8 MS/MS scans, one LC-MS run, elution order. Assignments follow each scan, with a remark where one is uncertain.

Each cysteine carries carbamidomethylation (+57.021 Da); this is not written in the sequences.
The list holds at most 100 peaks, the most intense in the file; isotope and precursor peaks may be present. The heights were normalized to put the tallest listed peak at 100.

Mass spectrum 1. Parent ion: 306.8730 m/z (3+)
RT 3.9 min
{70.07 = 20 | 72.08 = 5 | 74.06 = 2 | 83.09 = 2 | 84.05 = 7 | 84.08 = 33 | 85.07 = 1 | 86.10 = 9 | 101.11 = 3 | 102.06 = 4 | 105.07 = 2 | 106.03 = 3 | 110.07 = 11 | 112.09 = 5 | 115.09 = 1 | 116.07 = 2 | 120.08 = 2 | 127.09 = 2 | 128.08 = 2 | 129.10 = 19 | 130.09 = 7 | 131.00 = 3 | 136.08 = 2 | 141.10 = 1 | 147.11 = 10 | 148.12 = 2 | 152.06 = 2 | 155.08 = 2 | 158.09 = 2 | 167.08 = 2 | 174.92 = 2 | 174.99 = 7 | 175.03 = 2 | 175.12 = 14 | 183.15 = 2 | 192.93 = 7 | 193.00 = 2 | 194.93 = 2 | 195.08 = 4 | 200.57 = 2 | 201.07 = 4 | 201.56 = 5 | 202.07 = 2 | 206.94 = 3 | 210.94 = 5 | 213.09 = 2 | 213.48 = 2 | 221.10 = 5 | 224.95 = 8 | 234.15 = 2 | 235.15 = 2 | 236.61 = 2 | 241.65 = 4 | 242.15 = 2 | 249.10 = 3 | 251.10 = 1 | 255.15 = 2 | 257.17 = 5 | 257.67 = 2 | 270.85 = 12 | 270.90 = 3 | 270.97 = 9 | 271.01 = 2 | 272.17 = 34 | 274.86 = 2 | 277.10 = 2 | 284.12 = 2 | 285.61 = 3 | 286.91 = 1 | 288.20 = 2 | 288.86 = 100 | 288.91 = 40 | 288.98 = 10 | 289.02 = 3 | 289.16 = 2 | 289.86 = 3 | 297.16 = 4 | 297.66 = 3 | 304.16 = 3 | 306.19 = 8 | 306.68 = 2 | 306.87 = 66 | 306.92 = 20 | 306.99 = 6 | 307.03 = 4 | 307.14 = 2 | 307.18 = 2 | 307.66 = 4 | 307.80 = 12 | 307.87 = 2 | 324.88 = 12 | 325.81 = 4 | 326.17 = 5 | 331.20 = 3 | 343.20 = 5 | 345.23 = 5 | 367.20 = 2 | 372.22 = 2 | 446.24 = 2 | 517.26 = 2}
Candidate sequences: no peptide assigned

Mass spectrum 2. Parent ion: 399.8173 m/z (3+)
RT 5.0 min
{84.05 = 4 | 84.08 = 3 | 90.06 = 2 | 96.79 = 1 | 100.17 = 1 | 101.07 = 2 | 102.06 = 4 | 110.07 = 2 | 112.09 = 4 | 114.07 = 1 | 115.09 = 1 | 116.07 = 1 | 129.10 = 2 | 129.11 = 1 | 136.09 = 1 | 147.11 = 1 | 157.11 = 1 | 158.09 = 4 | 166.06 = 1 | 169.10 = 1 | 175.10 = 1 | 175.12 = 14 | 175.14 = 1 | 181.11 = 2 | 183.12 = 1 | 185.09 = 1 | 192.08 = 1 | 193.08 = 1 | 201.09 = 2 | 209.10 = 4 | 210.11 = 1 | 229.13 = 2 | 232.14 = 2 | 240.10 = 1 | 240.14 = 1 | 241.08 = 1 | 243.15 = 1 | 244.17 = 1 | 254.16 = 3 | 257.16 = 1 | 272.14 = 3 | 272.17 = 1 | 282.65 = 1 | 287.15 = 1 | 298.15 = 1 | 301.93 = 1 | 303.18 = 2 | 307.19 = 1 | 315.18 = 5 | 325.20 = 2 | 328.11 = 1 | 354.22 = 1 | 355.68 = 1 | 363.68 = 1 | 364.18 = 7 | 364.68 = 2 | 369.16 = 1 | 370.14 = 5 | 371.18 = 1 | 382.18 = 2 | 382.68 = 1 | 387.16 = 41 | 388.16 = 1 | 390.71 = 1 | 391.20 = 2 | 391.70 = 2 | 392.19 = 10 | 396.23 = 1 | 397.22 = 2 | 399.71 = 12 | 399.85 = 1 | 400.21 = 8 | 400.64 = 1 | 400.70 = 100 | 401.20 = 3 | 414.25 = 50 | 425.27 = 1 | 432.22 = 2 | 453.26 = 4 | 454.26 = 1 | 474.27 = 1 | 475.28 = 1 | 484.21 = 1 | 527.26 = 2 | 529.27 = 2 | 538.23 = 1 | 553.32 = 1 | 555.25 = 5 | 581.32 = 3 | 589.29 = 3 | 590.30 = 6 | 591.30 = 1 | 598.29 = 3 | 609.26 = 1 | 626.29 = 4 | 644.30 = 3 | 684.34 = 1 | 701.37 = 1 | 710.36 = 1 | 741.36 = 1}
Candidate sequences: no confident match
Seems to contain ions of: RDDPAAR/2 at m/z 400.70, with 175.12 -> y1; 387.16 -> b3; 414.25 -> y4; 484.21 -> b4; 529.27 -> y5; 555.25 -> b5; 626.29 -> b6; 644.30 -> y6

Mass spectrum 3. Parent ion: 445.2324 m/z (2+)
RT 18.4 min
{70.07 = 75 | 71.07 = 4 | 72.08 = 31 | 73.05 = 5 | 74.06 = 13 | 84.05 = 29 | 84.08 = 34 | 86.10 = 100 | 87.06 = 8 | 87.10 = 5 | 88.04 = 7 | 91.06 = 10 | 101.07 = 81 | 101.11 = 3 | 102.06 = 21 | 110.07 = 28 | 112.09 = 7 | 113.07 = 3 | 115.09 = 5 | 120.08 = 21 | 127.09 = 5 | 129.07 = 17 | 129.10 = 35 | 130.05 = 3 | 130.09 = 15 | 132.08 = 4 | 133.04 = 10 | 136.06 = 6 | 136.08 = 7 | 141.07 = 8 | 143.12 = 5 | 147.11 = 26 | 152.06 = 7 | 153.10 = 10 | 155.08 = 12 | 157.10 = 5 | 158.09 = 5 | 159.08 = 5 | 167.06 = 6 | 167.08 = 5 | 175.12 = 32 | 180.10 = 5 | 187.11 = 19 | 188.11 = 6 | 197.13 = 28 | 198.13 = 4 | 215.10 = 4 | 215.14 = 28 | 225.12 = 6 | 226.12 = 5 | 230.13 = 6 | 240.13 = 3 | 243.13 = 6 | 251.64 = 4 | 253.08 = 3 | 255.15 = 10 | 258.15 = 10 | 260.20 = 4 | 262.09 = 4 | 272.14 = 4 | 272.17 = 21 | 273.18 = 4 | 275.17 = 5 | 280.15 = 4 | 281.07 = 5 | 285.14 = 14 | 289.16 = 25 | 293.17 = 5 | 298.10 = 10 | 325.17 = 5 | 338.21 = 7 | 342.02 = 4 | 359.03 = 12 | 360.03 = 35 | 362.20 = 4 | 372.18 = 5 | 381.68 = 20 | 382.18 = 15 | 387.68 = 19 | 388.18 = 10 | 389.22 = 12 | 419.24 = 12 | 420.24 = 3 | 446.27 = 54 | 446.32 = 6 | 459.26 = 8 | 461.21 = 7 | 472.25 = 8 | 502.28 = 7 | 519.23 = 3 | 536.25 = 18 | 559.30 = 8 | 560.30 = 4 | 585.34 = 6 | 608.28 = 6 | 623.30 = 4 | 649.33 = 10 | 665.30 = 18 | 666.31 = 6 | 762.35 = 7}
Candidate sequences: unknown

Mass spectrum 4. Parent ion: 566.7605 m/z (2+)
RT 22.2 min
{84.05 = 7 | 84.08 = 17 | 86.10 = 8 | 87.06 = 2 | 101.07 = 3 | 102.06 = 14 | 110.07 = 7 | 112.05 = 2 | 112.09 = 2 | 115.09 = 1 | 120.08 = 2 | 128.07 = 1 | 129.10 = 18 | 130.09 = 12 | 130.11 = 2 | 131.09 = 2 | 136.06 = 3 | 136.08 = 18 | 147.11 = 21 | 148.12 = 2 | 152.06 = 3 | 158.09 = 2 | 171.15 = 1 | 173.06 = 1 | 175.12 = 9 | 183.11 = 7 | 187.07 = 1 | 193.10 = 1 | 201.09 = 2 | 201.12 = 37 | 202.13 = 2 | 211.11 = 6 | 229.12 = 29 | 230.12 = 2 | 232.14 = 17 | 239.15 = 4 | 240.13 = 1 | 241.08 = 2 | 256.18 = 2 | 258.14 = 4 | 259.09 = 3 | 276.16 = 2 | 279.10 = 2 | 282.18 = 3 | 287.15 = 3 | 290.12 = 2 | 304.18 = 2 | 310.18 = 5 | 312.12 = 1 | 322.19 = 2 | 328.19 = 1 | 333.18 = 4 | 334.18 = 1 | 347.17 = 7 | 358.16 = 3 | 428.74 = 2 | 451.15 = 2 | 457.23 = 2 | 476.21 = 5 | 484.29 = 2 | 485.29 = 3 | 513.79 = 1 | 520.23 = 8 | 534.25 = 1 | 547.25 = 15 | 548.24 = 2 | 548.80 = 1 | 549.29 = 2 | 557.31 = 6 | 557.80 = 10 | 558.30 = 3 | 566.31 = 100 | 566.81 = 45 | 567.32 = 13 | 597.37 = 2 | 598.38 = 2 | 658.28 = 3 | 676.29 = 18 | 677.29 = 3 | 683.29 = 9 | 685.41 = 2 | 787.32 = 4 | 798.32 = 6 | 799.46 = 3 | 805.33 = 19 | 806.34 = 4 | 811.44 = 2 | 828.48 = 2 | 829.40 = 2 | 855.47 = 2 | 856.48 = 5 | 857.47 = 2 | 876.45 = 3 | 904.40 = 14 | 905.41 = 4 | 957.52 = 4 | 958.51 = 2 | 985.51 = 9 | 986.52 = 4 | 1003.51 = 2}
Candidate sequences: unidentified

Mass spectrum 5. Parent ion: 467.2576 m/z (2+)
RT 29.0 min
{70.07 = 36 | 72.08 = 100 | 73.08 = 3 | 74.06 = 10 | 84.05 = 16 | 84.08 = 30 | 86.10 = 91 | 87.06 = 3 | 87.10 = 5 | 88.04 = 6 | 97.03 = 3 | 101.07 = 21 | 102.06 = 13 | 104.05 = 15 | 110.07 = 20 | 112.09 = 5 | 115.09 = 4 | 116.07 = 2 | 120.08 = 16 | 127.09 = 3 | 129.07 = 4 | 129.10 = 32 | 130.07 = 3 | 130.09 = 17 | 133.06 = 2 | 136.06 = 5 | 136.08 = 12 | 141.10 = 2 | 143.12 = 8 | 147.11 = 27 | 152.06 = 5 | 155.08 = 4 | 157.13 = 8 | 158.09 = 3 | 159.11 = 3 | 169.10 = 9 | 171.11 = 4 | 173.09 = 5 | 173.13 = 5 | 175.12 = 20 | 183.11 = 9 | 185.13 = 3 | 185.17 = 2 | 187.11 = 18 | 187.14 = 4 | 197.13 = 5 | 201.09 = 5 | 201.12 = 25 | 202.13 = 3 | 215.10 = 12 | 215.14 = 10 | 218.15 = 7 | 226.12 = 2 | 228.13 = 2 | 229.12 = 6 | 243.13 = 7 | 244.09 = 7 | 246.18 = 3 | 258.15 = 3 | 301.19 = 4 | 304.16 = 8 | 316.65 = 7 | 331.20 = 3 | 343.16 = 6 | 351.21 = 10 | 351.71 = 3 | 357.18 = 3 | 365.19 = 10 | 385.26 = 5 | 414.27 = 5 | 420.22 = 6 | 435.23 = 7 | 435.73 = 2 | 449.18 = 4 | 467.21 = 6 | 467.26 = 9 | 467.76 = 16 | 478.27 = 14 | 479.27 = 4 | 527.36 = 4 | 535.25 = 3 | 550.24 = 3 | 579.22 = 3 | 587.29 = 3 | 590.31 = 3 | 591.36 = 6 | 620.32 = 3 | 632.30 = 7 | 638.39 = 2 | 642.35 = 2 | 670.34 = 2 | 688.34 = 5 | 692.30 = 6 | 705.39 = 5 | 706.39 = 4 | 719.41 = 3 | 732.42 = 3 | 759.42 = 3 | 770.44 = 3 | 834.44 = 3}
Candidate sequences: {"VDQIIM(ox)AK": 0.90}
Elemental formula: C40H72N10O13S
Precursor error: +0.6 ppm
Share of listed intensity explained: 53%
Identified fragments: 72.08 -> imm(V); 86.10 -> imm(L/I); 129.10 -> y1-H2O; 84.08 -> imm(K-NH3); 147.11 -> y1; 201.12 -> y2-NH3; 101.07 -> imm(Q); 187.11 -> a2; 130.09 -> y1-NH3; 84.05 -> imm(Q-NH3); 104.05 -> imm(M); 478.27 -> y4; 215.10 -> b2; 365.19 -> y3; 218.15 -> y2; 591.36 -> y5; 343.16 -> b3; 88.04 -> imm(D); 414.27 -> y4-CH4SO; 87.10 -> imm(L/I)+i; 301.19 -> y3-CH4SO; 527.36 -> y5-CH4SO; 834.44 -> y7; 357.18 -> int DQI; 73.08 -> imm(V)+i; 202.13 -> y2-NH3+i; 719.41 -> y6

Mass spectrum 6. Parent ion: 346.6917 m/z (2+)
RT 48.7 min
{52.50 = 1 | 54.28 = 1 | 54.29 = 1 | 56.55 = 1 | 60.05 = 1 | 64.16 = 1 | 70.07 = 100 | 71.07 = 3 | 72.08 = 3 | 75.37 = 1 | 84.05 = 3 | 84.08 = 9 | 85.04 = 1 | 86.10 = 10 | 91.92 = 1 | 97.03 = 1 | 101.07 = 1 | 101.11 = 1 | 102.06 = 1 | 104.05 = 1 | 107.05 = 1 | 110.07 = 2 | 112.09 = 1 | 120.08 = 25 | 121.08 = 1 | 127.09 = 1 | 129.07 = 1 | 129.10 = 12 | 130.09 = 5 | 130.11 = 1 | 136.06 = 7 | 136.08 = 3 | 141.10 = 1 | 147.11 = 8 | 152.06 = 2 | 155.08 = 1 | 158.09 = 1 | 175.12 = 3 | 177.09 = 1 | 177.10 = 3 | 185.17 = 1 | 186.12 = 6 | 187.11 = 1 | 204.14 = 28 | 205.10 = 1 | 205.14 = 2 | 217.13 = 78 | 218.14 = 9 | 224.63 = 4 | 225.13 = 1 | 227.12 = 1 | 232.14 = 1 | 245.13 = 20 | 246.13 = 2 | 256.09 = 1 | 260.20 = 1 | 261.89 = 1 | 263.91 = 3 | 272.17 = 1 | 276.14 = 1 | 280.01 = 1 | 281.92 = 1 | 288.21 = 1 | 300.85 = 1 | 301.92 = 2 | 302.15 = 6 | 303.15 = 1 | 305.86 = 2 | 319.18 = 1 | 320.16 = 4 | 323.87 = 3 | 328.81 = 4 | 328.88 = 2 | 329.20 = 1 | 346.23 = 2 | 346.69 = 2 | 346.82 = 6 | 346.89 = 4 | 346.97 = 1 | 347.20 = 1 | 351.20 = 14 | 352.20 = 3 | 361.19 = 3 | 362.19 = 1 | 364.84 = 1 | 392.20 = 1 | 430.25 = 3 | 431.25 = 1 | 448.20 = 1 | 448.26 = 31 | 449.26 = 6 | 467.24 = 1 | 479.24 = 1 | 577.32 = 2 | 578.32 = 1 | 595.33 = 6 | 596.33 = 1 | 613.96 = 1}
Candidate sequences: unknown

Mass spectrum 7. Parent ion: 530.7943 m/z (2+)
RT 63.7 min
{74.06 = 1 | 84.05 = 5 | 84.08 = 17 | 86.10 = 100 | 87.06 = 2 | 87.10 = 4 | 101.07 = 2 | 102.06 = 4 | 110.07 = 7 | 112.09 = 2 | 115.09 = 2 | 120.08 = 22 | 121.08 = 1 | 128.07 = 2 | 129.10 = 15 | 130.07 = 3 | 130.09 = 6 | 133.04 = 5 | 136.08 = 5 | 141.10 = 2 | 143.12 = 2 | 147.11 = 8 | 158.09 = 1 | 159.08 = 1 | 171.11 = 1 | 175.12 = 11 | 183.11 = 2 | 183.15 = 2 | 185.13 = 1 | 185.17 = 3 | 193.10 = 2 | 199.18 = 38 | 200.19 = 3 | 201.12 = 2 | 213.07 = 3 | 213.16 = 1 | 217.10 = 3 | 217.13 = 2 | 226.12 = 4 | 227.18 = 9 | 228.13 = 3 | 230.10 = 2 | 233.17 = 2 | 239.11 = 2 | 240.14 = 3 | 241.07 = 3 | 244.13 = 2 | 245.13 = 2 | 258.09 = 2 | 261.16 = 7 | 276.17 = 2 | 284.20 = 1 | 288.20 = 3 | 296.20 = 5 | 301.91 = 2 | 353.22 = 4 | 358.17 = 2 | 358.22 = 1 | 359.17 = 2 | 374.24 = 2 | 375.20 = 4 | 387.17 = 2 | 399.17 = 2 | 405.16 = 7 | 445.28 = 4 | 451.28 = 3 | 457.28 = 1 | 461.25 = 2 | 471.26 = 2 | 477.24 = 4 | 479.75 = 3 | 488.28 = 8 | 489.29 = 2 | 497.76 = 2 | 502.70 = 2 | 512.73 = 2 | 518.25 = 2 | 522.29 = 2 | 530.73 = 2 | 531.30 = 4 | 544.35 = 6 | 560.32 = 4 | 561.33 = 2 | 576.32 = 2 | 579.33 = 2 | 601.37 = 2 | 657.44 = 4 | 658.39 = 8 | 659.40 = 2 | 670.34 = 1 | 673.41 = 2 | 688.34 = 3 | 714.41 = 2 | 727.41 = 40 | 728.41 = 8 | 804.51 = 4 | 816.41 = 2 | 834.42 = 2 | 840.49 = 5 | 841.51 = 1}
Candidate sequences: not identified

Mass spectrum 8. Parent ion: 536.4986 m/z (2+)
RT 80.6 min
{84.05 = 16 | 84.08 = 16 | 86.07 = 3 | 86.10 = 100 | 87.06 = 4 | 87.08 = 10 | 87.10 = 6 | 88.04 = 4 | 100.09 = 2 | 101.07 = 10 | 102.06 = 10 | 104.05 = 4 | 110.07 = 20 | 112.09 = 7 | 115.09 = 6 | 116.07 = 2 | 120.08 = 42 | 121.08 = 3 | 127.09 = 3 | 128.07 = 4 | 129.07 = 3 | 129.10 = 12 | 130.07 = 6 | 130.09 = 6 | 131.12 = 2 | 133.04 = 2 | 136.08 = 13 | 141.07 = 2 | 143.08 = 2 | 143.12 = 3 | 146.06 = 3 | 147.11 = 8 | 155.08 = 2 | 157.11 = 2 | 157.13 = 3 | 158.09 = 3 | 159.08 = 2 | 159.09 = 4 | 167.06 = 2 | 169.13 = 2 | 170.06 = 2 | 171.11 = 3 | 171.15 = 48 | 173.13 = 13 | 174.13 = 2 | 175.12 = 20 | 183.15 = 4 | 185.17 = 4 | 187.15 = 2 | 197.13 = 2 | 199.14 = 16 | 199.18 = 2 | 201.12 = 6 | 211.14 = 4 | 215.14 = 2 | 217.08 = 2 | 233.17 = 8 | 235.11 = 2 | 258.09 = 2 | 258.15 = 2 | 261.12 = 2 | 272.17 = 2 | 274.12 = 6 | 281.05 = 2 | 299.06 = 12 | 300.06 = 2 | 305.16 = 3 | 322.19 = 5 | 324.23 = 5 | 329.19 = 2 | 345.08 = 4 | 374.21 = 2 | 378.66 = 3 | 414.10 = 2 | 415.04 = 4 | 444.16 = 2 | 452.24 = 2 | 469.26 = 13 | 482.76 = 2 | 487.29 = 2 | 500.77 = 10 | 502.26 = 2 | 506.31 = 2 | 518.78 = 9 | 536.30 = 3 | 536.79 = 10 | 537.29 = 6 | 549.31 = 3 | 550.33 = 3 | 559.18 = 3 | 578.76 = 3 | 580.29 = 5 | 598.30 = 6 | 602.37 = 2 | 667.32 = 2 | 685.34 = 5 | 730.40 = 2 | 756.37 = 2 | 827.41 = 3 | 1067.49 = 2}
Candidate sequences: unassigned

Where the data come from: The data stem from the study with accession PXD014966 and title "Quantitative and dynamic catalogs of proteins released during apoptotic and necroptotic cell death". The sample material stems from Homo sapiens. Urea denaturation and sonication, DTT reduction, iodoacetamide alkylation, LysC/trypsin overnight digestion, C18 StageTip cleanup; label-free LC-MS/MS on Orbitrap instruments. Recorded for this sample: treatment: vehicle (DMSO); time: 7 h; method: label-free. Protease for the digest: trypsin. Dissociation method: HCD.